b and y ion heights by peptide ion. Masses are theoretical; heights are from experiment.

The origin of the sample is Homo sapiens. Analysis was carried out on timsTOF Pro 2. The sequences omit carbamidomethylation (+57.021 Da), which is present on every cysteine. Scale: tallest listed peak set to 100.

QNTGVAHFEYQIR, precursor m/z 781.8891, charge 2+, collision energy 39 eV
<peaks>
288.203[100%] [y2]
579.325[80%] [y4]
708.367[100%] [y5]
855.436[33%] [y6]
992.495[32%] [y7]
1063.532[68%] [y8]
</peaks>

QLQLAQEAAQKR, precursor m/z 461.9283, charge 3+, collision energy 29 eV
<peaks>
370.208[29%] [b3]
431.272[45%] [y3]
451.246[59%] [y8(2+)]
502.310[71%] [y4]
554.330[26%] [b5]
571.817[19%] [y10(2+)]
573.347[31%] [y5]
702.389[100%] [y6]
830.448[22%] [y7]
901.485[70%] [y8]
1014.569[19%] [y9]
</peaks>

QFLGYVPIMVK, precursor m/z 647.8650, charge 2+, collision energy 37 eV
<peaks>
246.181[100%] [y2]
276.134[35%] [b2]
377.222[36%] [y3]
389.218[48%] [b3]
490.306[29%] [y4]
587.359[86%] [y5]
609.303[52%] [b5]
686.427[44%] [y6]
708.372[57%] [b6]
805.424[38%] [b7]
849.490[31%] [y7]
906.512[88%] [y8]
1019.596[83%] [y9]
1166.664[11%] [y10]
</peaks>

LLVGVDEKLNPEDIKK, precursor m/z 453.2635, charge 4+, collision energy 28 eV
<peaks>
227.175[40%] [b2]
275.208[58%] [y2]
388.292[37%] [y3]
482.334[35%] [b5]
503.319[74%] [y4]
542.822[59%] [y9(2+)]
607.343[54%] [y10(2+)]
632.361[35%] [y5]
664.856[55%] [y11(2+)]
714.391[50%] [y12(2+)]
726.403[59%] [b7]
729.414[74%] [y6]
742.901[40%] [y13(2+)]
792.436[100%] [y14(2+)]
843.457[62%] [y7]
956.541[34%] [y8]
</peaks>

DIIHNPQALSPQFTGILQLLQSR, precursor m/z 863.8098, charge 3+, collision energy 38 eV
<peaks>
262.151[57%] [y2]
390.210[55%] [y3]
445.230[60%] [b8(2+)]
479.261[48%] [b4]
503.294[77%] [y4]
514.317[54%] [y9(2+)]
545.288[63%] [b10(2+)]
564.840[81%] [y10(2+)]
593.304[56%] [b5]
616.378[45%] [y5]
638.375[51%] [y11(2+)]
657.844[82%] [b12(2+)]
731.378[60%] [b13(2+)]
744.436[88%] [y6]
750.930[100%] [y13(2+)]
781.902[47%] [b14(2+)]
794.446[69%] [y14(2+)]
810.412[56%] [b15(2+)]
818.416[30%] [b7]
850.988[50%] [y15(2+)]
857.520[59%] [y7]
866.954[42%] [b16(2+)]
886.507[38%] [y16(2+)]
889.453[31%] [b8]
923.497[38%] [b17(2+)]
970.604[35%] [y8]
987.526[36%] [b18(2+)]
999.063[40%] [y18(2+)]
1002.537[60%] [b9]
1027.626[37%] [y9]
1044.068[50%] [b19(2+)]
1089.569[54%] [b10]
1100.610[43%] [b20(2+)]
1124.614[31%] [y20(2+)]
1128.674[41%] [y10]
1164.639[39%] [b21(2+)]
1275.742[48%] [y11]
1314.680[32%] [b12]
1403.801[41%] [y12]
1461.749[7%] [b13]
1500.853[54%] [y13]
</peaks>

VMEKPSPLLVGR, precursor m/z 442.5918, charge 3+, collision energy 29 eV
<peaks>
231.116[16%] [b2]
327.719[28%] [y6(2+)]
331.209[23%] [y3]
360.159[16%] [b3]
385.199[40%] [b7(2+)]
419.761[7%] [y8(2+)]
444.293[24%] [y4]
483.808[36%] [y9(2+)]
488.254[16%] [b4]
548.330[25%] [y10(2+)]
557.377[32%] [y5]
585.307[14%] [b5]
654.430[17%] [y6]
672.339[33%] [b6]
741.462[28%] [y7]
838.515[100%] [y8]
882.475[20%] [b8]
966.609[6%] [y9]
995.559[7%] [b9]
</peaks>

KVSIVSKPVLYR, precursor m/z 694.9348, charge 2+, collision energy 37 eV
<peaks>
315.203[80%] [b3]
527.355[40%] [b5]
647.388[73%] [y5]
742.482[83%] [b7]
775.482[53%] [y6]
862.515[100%] [y7]
961.583[35%] [y8]
1074.667[22%] [y9]
1260.767[19%] [y11]
</peaks>